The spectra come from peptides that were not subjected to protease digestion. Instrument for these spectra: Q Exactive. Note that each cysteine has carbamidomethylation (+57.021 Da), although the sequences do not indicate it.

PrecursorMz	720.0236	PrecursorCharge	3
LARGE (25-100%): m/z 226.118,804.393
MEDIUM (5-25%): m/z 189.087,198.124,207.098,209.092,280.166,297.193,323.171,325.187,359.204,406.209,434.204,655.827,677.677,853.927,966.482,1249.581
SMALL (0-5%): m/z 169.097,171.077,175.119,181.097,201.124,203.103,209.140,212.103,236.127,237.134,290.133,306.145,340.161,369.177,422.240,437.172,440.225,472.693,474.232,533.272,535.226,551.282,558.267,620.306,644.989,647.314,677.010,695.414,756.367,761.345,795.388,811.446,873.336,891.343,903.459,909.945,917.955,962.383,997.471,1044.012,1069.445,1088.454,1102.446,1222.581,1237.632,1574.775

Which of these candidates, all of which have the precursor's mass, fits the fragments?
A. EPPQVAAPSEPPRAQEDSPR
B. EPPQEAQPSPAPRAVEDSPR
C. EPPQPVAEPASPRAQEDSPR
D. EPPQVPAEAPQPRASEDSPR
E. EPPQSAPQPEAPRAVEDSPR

D fits best. Count the b and y ions that match: 8 for A, 6 for B, 7 for C, 11 for D and 6 for E.

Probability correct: 99%
Fragment annotation: int PA = 169.10, y1 = 175.12, int PQ-CO = 198.12, b2-H2O = 209.09, int PQ = 226.12, b3-H2O = 306.15, int PPQ = 323.17, int PQV = 325.19, y3 = 359.20, int PAEA = 369.18, int PPQV = 422.24, b4-H2O = 434.20, y4 = 474.23, b5-H2O = 533.27, b5 = 551.28, y11²⁺ = 620.31, y12-NH3²⁺ = 647.31, y12²⁺ = 655.83, y19³⁺ = 677.01, y7 = 761.35, y15-H2O²⁺ = 795.39, y15²⁺ = 804.39, y16²⁺ = 853.93, y17²⁺ = 917.96, y18²⁺ = 966.48, y9-NH3 = 997.47, y11-NH3 = 1222.58